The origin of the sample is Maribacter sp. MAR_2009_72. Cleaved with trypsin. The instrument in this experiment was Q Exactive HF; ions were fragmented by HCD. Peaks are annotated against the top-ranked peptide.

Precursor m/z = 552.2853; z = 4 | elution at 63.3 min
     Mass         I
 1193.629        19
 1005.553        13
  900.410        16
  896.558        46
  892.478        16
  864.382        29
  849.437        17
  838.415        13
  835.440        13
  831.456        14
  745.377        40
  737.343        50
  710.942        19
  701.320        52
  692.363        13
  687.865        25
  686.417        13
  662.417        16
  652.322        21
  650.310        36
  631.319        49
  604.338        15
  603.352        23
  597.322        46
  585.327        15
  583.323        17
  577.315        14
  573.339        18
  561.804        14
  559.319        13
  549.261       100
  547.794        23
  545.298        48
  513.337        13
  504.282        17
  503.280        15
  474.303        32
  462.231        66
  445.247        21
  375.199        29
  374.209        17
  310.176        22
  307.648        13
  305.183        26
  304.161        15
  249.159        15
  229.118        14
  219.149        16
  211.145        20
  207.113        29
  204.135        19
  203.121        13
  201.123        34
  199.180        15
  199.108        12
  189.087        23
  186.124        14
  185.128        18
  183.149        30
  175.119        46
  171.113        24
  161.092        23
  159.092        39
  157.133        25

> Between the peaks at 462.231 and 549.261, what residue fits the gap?
Observed 87.030, residue mass 87.032, matched to serine (S).

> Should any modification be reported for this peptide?
No, nothing to report.

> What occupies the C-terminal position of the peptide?
R, that is, arginine.

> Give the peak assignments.
161.09 (a(2)); 175.12 (y(1)); 189.09 (b(2)); 304.16 (y(2)); 375.20 (y(3)); 462.23 (y(4)); 549.26 (y(5)); 561.80 (b(10)^2); 597.32 (b(11)^2); 650.31 (y(6)); 737.34 (y(7)); 900.41 (y(8)); 1193.63 (b(11))

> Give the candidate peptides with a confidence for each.
STPHLKDIMVAIYSTSSAER 0.99

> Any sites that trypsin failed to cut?
1: after K6.